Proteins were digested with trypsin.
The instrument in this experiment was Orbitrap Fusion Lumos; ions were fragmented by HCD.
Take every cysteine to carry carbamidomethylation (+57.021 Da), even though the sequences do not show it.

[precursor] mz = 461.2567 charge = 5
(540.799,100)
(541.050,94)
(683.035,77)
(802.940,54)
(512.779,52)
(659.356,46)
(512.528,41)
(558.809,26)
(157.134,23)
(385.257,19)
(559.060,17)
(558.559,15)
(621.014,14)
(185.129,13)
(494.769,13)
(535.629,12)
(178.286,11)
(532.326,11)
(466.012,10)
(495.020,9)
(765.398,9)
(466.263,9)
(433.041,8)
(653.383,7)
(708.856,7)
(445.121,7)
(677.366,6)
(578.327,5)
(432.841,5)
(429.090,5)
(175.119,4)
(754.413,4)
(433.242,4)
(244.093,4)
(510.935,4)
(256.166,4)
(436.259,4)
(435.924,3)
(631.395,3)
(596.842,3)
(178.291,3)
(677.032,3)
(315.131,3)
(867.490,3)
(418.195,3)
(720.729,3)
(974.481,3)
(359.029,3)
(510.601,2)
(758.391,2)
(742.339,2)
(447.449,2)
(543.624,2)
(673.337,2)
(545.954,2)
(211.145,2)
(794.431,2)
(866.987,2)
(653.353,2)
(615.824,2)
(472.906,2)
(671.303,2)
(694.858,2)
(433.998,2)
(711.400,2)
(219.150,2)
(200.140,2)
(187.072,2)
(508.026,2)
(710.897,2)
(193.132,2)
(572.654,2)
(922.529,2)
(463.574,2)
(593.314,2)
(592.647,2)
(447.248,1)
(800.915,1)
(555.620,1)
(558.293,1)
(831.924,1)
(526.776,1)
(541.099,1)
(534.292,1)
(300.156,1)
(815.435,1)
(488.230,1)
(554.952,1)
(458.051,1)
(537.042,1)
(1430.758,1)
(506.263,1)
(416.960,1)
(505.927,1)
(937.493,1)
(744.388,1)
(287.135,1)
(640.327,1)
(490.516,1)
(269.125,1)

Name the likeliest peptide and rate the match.
1. AAIADGAKPSDLNRPGHVFPLR (high)

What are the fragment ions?
175.119 (y1), 385.257 (y3), 193.132 (y3++), 532.326 (y4), 631.395 (y5), 922.529 (y8), 596.842 (y10++), 653.383 (y11++), 435.924 (y11+++), 710.897 (y12++), 754.413 (y13++), 802.940 (y14++), 535.629 (y14+++), 866.987 (y15++), 578.327 (y15+++), 621.014 (y17+++), 659.356 (y18+++), 683.035 (y19+++), 720.729 (y20+++), 432.841 (y20^5), 256.166 (b3), 794.431 (y14-NH3++), 244.093 (internal ADG), 300.156 (internal IAD), 315.131 (internal ADGA), 433.041 (y20^5 isotope), 433.242 (y20^5 2nd isotope), 436.259 (y11+++ isotope), 711.400 (y12++ isotope), 867.490 (y15++ isotope)